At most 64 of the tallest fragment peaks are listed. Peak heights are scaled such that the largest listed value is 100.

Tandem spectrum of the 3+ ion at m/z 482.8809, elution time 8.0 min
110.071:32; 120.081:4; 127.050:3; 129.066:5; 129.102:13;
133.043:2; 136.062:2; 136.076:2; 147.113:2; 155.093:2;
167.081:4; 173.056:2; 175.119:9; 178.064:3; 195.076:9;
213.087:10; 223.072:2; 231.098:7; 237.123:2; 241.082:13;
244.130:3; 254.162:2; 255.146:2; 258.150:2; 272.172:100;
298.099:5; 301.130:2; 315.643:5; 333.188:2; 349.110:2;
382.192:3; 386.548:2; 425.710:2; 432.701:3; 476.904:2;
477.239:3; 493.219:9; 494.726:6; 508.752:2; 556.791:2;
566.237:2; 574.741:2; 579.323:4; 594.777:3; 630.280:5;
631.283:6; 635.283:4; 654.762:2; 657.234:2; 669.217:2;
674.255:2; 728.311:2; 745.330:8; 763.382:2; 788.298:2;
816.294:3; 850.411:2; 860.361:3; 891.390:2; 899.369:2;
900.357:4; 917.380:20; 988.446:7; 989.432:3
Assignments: y2+ = 272.172 | b2-H2O+ = 241.082 | y1+ = 175.119 | a2+ = 231.098 | y10++ = 594.777 | imm(C(cam)) = 133.043 | y2-NH3+ = 255.146 | y4++ = 258.150 | y8++ = 508.752 | y2-H2O+ = 254.162
Peptide: EEGDNC[Carbamidomethyl]QVKDPR
Conf.: highly likely, 90%
Mass error: +0.3 ppm; Share of listed intensity explained: 38%; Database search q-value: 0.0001; Source protein: Cation-independent mannose-6-phosphate receptor (Igf2r, Q07113); Position in protein: 1215-1226; Species: Mus musculus; Stretches of unproven order: G3-D4, N5-V8, K9-D10
Likely co-fragmented peptide: HC[Carbamidomethyl]C[Carbamidomethyl]PGGFHC[Carbamidomethyl]SAR (3+), giving b2+ = 298.099 | y3+ = 333.188 | y4+ = 493.219 | y5+ = 630.280 | b7+ = 816.294 | y8+ = 891.390 | y9+ = 988.446

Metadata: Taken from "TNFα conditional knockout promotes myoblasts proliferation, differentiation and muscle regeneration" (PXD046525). Sample: Mus musculus. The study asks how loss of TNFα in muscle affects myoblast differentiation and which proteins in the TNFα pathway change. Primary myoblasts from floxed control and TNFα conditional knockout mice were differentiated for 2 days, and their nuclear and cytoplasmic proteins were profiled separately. Proteolysis was carried out with trypsin. Instrument: Orbitrap Exploris 480; fragmentation: HCD.